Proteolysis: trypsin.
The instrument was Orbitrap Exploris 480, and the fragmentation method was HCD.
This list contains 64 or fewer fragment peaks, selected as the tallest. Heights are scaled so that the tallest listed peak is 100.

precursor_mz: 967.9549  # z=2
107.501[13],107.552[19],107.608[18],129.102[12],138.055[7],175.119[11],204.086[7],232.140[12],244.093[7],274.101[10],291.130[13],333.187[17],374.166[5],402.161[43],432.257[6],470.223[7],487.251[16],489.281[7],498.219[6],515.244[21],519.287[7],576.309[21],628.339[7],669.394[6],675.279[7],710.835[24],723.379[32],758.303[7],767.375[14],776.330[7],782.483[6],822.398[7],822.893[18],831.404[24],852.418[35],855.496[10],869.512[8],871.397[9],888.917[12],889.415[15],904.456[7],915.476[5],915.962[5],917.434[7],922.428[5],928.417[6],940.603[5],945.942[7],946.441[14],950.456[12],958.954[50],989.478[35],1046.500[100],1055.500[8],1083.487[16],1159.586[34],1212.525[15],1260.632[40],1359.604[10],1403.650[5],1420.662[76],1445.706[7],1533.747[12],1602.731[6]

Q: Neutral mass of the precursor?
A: 1933.895 Da [(m/z − 1.00728) × 2].

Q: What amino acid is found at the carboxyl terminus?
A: Arginine, i.e. R.

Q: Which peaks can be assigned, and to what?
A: 175.119 y1 +R, 232.140 y2 +G, 333.187 y3 +T, 432.257 y4 +V, 519.287 y5 +S, 576.309 y6 +G, 723.379 y7 +F, 852.418 y8 +E, 989.478 y9 +H, 1046.500 y10 +G, 1159.586 y11 +L, 1260.632 y12 +T, 1420.662 y13 +C(cam), 710.835 y13^2, 1533.747 y14 +I, 767.375 y14^2, 831.404 y15^2 +Q, 888.917 y16^2 +D, 917.434 y17^2 +G, 274.101 b3 +TGD, 402.161 b4 +Q, 515.244 b5 +I, 675.279 b6 +C(cam), 776.330 b7 +T, 889.415 b8 +L, 946.441 b9 +G, 1083.487 b10 +H, 1212.525 b11 +E, 1359.604 b12 +F, 1602.731 b15 +GSV, 1403.650 y13-17, 822.398 y15-18^2, 822.893 y15-17^2, 498.219 b5-17, 758.303 b7-18, 871.397 b8-18, 928.417 b9-18, 374.166 a4, 487.251 a5, 958.954 precursor-18^2, 244.093 int(DQ)

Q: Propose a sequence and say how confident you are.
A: TGDQIC(cam)TLGHEFGSVTGR (99%)

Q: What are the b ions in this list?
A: b3, b4, b5, b6, b7, b8, b9, b10, b11, b12 and b15.